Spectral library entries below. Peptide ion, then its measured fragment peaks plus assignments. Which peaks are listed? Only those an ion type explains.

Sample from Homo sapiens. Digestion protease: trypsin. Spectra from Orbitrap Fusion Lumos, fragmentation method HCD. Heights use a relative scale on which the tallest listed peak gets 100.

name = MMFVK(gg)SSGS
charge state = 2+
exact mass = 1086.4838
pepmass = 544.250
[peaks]
- 104.052 (I=38.8) = Imm-M
- 106.049 (I=7.7) = y1
- 120.080 (I=9.3) = Imm-F
- 145.060 (I=19.9) = y2-H2O
- 232.093 (I=14.0) = y3-H2O
- 235.093 (I=100.0) = a2
- 263.088 (I=83.6) = b2
- 330.179 (I=23.7) = int(K(gg)S)
- 337.136 (I=17.4) = y4
- 410.156 (I=28.7) = b3
- 417.209 (I=25.2) = int(K(gg)SS)
- 489.282 (I=35.0) = int(FVK(gg))
- 579.275 (I=52.4) = y5
- 678.344 (I=30.9) = y6
- 825.409 (I=66.8) = y7
$$$$
Probability correct: 0.99